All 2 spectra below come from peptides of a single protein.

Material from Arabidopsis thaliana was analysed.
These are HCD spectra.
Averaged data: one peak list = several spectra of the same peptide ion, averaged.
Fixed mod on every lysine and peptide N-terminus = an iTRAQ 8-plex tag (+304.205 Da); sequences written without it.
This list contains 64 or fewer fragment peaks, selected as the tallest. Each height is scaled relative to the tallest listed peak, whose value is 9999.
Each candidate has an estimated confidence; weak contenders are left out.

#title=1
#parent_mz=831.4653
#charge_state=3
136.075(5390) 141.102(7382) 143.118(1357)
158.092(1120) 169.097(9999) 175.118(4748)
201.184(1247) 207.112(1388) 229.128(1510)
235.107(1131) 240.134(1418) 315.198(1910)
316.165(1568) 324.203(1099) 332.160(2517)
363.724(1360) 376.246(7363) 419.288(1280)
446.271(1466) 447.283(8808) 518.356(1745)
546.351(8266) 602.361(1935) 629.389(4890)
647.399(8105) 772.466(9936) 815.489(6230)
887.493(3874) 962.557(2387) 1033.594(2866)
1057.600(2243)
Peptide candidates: {"AAVTPAFAPAYAGIN[Deamidated]GLGVSLAR": "very high"}
Interpreted peaks: 136.08: Imm-Y, 141.10: int(PA-CO), 158.09: y1-NH3, 169.10: int(PA), 175.12: y1, 207.11: int(AY-CO), 229.13: y2-NH3, 235.11: int(AY), 240.13: int(APA), 316.17: int(PAF), 332.16: int(PAY), 376.25: b1, 419.29: a2, 446.27: y4, 447.28: b2, 518.36: a3, 546.35: b3, 602.36: y6, 629.39: b4-H2O, 647.40: b4, 772.47: y8, 815.49: b6, 887.49: y9, 962.56: b7, 1033.59: b8, 1057.60: y11

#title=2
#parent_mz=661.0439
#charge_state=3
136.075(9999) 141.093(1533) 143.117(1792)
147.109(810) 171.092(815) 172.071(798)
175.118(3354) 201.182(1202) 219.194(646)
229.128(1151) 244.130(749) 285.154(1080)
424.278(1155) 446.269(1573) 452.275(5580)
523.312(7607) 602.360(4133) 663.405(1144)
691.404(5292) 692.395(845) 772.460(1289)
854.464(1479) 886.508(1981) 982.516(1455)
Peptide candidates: {"FAPAYAGINGLGVSLAR": "very high"}
Interpreted peaks: 136.08: Imm-Y, 172.07: int(NG), 175.12: y1, 229.13: y2-NH3, 244.13: int(GVS), 285.15: int(GIN), 424.28: a1, 446.27: y4, 452.28: b1, 523.31: b2, 602.36: y6, 663.41: a4, 691.40: b4, 692.40: b4 iso1, 772.46: y8, 854.46: b5, 886.51: y9, 982.52: b7

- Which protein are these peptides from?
  Germin-like protein subfamily 3 member 3 (GER3, P94072).

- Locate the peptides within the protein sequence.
  AAVTPAFAPAYAGINGLGVSLAR (69-91), FAPAYAGINGLGVSLAR (75-91).

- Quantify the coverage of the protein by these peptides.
  The protein has 211 residues and they cover 23 of them (11%).